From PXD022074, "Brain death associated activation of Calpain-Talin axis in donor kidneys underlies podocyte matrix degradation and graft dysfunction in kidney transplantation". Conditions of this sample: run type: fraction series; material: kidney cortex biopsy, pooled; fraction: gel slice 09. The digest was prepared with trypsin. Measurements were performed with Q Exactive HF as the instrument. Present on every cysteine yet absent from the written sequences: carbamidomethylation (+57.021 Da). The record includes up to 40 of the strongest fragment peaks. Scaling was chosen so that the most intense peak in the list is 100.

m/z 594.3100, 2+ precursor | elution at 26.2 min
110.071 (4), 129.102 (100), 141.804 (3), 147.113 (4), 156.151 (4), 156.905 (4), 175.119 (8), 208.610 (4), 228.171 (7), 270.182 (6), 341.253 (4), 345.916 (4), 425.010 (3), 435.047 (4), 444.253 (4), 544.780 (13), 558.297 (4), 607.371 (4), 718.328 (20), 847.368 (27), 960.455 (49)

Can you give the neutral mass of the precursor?
Neutral mass = 2 × (m/z − 1.00728) = 1186.605 Da.

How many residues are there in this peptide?
Number of residues: 10.

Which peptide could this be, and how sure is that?
VKLECNPTAR
Posterior probability: 0.90

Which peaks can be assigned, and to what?
- 175.12: y1
- 444.25: y4
- 558.30: y5
- 718.33: y6
- 847.37: y7
- 960.46: y8
- 544.78: y9^2+
- 228.17: b2
- 341.25: b3